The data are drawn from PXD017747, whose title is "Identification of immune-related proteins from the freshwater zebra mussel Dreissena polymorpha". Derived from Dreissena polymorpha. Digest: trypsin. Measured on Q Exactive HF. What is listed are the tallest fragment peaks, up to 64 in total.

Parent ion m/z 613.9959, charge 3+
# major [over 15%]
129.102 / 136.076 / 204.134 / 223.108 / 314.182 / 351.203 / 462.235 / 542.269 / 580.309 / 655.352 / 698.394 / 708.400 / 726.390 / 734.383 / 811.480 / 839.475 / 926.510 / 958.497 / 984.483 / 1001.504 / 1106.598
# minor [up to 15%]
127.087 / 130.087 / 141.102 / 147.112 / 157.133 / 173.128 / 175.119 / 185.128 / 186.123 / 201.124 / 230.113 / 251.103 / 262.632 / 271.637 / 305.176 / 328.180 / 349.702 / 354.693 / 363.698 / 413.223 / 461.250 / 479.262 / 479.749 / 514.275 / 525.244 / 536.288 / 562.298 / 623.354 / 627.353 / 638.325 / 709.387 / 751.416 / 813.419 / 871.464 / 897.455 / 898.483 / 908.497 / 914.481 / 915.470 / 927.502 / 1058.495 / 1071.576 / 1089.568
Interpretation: QRQEIALSYK[Carbamyl]TQFGK [90%]
PTMs: carbamylation on K10
Elemental formula: C81H130N24O25
Bonds covered: 12 of 14
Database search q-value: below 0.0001
Order not shown by the fragments: Q1-Q3
Fragment assignments: b6 (726.390) | b4 (542.269) | y5 (580.309) | Imm-Y (136.076) | b5 (655.352) | y3 (351.203) | y1-18 (129.102) | int. SY-28 (223.108) | b7 (839.475) | a6 (698.394) | y2 (204.134) | y6-17 (734.383) | y8 (1001.504) | a7 (811.480) | y4-17 (462.235) | y8-17 (984.483) | b8 (926.510) | int. TQ (230.113) | b8-18 (908.497) | y7-17 (897.455) | y6 (751.416) | y1 (147.112) | y4 (479.262) | b5^2+ (328.180) | y7 (914.481) | b4^2+ (271.637) | b6^2+ (363.698) | a4 (514.275) | int. IA-28 (157.133) | b4-17 (525.244) | b9 (1089.568) | y1-17 (130.087) | int. SY (251.103) | a5 (627.353) | y4-18 (461.250) | int. IA (185.128) | b4-18^2+ (262.632) | y2-18 (186.123) | int. LS-28 (173.128) | b5-17 (638.325) | b6-18^2+ (354.693) | b3 (413.223) | b9-18^2+ (536.288) | y5-18 (562.298) | int. LS (201.124)